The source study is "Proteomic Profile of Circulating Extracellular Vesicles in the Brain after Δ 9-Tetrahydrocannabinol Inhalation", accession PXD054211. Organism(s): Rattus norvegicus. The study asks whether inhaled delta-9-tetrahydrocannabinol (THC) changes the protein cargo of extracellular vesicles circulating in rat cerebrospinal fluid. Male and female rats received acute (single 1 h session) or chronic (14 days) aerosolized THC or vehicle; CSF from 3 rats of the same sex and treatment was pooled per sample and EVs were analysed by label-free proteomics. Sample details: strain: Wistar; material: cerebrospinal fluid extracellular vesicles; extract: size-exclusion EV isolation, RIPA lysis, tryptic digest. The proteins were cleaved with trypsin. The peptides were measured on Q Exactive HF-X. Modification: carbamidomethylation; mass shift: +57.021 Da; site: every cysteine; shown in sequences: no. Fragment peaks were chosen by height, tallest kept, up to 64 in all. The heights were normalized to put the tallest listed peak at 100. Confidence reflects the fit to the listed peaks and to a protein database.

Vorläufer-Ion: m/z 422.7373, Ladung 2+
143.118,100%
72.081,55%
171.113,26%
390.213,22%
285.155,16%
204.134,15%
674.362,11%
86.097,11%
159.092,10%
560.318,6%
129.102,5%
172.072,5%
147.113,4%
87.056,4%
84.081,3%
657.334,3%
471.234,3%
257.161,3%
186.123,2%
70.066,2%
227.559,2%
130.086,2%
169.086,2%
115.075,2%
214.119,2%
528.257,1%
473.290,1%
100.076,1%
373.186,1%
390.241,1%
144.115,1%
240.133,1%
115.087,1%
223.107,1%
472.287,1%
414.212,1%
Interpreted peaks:
- Imm-V, 72.08
- Imm-K-NH3, 84.08
- Imm-L/I, 86.10
- Imm-N, 87.06
- y1-H2O+, 129.10
- y1-NH3+, 130.09
- a2+, 143.12
- y1+, 147.11
- Imm-W, 159.09
- b2+, 171.11
- internal NG, 172.07
- y2-H2O+, 186.12
- y2+, 204.13
- internal VN, 214.12
- a3+, 257.16
- b3+, 285.16
- y3-NH3+, 373.19
- y3+, 390.21
- internal GLWG, 414.21
- internal NGLW, 471.23
- y5+, 560.32
- y6-NH3+, 657.33
- y6+, 674.36
Leading candidate: AVNGLWGK
Confidence: confident, 98%
Lower-ranked matches: none
Chemical formula: C39H61N11O10; Theoretical neutral mass: 843.4603 Da; Error: -0.3 ppm; Bond coverage: 5 of 7; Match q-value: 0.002; Measured neutral mass: 843.460 Da; Residues whose order the peaks leave open: A1-V2, G4-L5